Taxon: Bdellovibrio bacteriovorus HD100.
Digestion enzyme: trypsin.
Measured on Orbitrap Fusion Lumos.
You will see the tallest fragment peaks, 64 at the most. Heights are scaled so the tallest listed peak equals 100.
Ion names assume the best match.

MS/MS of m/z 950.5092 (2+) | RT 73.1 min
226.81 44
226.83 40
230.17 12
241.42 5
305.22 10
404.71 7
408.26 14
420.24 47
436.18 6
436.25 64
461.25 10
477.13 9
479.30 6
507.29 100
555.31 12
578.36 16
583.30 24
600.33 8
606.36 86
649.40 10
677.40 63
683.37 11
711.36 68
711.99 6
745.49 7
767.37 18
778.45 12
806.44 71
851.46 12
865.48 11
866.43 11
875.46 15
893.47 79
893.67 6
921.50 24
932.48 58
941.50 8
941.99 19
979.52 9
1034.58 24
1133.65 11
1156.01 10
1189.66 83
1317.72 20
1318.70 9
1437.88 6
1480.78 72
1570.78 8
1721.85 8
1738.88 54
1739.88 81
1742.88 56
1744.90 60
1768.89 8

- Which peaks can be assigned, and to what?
  767.37 -> y6 | 866.43 -> y7 | 979.52 -> y8 | 1189.66 -> y10 | 1317.72 -> y11 | 1480.78 -> y12 | 420.24 -> b1 | 583.30 -> b2 | 711.36 -> b3 | 921.50 -> b5 | 1034.58 -> b6 | 1133.65 -> b7 | 436.18 -> y3-NH3 | 555.31 -> a2 | 683.37 -> a3 | 941.50 -> parent-H2O 2+ | 941.99 -> parent-NH3 2+ | 305.22 -> cleaved tag

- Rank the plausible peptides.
  (+304.21)-DYQPLLVSQVYDR
Match probability: 99%